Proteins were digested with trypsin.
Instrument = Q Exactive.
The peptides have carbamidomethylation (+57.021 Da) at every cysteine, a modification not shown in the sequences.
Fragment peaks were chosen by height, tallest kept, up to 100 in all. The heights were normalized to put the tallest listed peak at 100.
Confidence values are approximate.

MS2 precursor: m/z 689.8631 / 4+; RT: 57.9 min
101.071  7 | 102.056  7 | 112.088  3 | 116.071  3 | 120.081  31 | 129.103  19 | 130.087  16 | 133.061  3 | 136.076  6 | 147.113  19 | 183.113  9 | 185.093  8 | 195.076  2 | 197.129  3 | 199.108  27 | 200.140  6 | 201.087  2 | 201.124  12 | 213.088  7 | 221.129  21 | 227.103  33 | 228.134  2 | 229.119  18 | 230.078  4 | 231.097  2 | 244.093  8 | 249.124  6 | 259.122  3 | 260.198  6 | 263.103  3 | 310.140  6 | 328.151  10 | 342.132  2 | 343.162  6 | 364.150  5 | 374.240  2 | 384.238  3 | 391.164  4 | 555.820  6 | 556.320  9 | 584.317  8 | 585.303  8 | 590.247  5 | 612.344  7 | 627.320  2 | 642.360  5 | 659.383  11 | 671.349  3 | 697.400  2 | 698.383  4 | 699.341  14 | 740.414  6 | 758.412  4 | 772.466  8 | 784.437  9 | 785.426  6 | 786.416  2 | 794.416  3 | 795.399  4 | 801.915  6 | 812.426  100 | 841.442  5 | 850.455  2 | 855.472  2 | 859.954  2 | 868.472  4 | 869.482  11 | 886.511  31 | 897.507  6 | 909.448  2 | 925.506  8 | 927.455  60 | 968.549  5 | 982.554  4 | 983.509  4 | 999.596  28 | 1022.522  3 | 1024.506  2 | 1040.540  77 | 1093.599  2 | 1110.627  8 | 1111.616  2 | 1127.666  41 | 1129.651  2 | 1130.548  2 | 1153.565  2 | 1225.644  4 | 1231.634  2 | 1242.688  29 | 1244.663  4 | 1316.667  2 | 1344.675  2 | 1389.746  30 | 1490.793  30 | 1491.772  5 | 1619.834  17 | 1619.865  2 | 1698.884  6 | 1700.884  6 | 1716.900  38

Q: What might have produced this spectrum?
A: IDNLRAEIDPETFDQLNIRENIK
Probability correct: 0.99

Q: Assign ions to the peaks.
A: 101.071 = imm(Q); 102.056 = imm(E); 112.088 = imm(R-NH3); 120.081 = imm(F); 129.103 = y1-H2O; 130.087 = y1-NH3; 147.113 = y1; 185.093 = int. DP-CO; 199.108 = int. PE-CO; 200.140 = int. NL-CO; 201.087 = int. AE; 201.124 = a2; 213.088 = int. DP; 221.129 = int. TF-CO; 227.103 = int. PE; 228.134 = int. NL; 229.119 = b2; 230.078 = int. DN; 231.097 = int. ET; 244.093 = int. DQ; 249.124 = int. TF; 260.198 = y2; 263.103 = int. FD; 310.140 = int. PET-H2O; 328.151 = int. PET; 342.132 = int. DPE; 343.162 = b3; 364.150 = int. TFD; 374.240 = y3; 384.238 = int. NLR; 391.164 = int. FDQ; 555.820 = y9-NH3 2+; 590.247 = int. PETFD; 612.344 = b5; 642.360 = y5-NH3; 659.383 = y5; 772.466 = y6; 784.437 = a7; 794.416 = b7-H2O; 795.399 = b7-NH3; 801.915 = y13-NH3 2+; 812.426 = b7; 869.482 = y7-NH3; 886.511 = y7; 925.506 = b8; 927.455 = b16-NH3 2+; 982.554 = y8-NH3; 999.596 = y8; 1022.522 = b9-H2O; 1040.540 = b9; 1110.627 = y9-NH3; 1127.666 = y9; 1225.644 = y10-NH3; 1242.688 = y10; 1389.746 = y11; 1490.793 = y12; 1619.834 = y13; 1698.884 = y14-H2O; 1716.900 = y14

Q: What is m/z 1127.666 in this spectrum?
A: m/z: 1127.666 | Ion: y9 | Description: the last 9 residues (QLNIRENIK), charge 1+

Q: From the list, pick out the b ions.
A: b2, b3, b5, b7, b8 and b9.

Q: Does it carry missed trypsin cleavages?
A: Total missed: 2 (after R5 and R19).